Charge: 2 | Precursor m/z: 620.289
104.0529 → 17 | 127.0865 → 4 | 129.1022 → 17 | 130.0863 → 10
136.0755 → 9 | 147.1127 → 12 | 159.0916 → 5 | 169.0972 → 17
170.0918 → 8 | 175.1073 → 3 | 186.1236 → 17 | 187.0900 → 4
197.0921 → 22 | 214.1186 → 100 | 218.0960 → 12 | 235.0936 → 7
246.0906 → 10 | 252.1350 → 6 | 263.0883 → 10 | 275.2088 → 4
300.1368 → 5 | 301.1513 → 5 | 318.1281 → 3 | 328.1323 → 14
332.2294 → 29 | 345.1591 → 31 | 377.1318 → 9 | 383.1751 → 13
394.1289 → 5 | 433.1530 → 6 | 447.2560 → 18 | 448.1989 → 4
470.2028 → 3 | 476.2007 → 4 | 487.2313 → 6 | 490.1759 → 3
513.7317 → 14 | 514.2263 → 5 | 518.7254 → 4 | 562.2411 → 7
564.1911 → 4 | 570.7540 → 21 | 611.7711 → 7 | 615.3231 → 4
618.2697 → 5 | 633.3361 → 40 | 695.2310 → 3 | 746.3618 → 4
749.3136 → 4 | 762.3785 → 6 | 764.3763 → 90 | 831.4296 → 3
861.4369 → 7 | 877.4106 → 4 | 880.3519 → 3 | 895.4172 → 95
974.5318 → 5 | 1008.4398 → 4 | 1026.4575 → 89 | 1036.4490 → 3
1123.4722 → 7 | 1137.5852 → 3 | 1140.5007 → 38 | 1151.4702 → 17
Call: VNMMMWDGKK, 99%
Formula: C53H86N14O14S3; Theoretical neutral mass: 1238.5610 Da; Explained intensity: 85%; Bonds covered: 9 of 9; Source protein: Small ribosomal subunit protein uS7 (rpsG, F0REY9); Organism: Cellulophaga lytica; Order not shown by the fragments: none
Assignments: 147.11 -> y1, 275.21 -> y2, 332.23 -> y3, 447.26 -> y4, 633.34 -> y5, 764.38 -> y6, 895.42 -> y7, 1026.46 -> y8, 513.73 -> y8^2+, 1140.50 -> y9, 570.75 -> y9^2+, 214.12 -> b2, 345.16 -> b3, 476.20 -> b4, 129.10 -> y1-H2O, 130.09 -> y1-NH3, 615.32 -> y5-H2O, 746.36 -> y6-H2O, 877.41 -> y7-H2O, 1008.44 -> y8-H2O, 1123.47 -> y9-NH3, 562.24 -> y9-NH3^2+, 197.09 -> b2-NH3, 328.13 -> b3-NH3, 186.12 -> a2, 611.77 -> precursor-NH3^2+, 218.10 -> int(NM-CO), 235.09 -> int(MM-CO), 246.09 -> int(NM), 263.09 -> int(MM), 301.15 -> int(DGK), 318.13 -> int(MW), 377.13 -> int(NMM), 394.13 -> int(MMM), 433.15 -> int(MWD), 487.23 -> int(WDGK), 490.18 -> int(MWDG), 564.19 -> int(MMWD), 104.05 -> immonium M, 159.09 -> immonium W

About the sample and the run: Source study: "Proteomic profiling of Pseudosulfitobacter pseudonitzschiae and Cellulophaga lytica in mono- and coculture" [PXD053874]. The study's record names Cellulophaga lytica and Pseudosulfitobacter pseudonitzschiae. The sample: material: cells from agar colonies; medium: RMAR agar (1.2% agar). Enzyme used for proteolysis: trypsin. Fragmentation: HCD; instrument: Orbitrap Exploris 480.